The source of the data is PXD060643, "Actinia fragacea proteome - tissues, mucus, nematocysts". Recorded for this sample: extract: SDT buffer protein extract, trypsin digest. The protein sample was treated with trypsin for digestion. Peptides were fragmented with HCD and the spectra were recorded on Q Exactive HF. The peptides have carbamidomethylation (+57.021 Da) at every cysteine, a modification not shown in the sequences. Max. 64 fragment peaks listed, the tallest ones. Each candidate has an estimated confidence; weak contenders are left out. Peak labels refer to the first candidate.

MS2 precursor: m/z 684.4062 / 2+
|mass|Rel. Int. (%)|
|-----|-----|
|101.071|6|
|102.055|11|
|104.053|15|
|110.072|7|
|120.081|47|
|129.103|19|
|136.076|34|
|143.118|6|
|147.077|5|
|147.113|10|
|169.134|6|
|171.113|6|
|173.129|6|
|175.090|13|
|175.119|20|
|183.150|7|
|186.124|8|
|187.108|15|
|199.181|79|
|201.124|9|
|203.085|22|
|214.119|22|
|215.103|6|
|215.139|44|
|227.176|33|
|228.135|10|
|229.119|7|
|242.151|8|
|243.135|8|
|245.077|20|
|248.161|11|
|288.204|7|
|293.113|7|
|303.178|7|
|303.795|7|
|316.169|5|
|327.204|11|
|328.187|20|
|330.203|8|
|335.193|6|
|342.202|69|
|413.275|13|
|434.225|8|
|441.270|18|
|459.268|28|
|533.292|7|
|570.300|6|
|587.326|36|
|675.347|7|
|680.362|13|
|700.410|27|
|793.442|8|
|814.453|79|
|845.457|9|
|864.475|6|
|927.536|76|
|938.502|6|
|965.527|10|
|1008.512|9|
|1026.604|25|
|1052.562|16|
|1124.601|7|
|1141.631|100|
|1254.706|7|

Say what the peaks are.
* 175.119 = y1 +R
* 303.178 = y2 +Q
* 459.268 = y4 +GV
* 587.326 = y5 +Q
* 700.410 = y6 +I
* 814.453 = y7 +N
* 927.536 = y8 +L
* 1026.604 = y9 +V
* 1141.631 = y10 +D
* 1254.706 = y11 +I
* 227.176 = b2 +II
* 342.202 = b3 +D
* 441.270 = b4 +V
* 570.300 = y5-NH3
* 1124.601 = y10-NH3
* 199.181 = a2
* 413.275 = a4
* 187.108 = int(DV-CO)
* 201.124 = int(ID-CO)
* 215.103 = int(DV)
* 228.135 = int(LN)
* 229.119 = int(ID)
* 242.151 = int(IQ)
* 327.204 = int(VLN)
* 328.187 = int(IDV)
* 101.071 = imm. Q

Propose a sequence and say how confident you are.
IIDVLNIQGVQR
Estimated confidence: high
Runners-up: none in contention

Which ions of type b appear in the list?
b2, b3 and b4.

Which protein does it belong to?
Dynein heavy chain, cytoplasmic (LOC116299720, A0A6P8I8B9, Actinia tenebrosa), residues 1590 to 1601.

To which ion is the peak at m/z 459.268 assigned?
The signal at m/z 459.268 corresponds to y4, namely the last 4 residues (GVQR), charge 1+.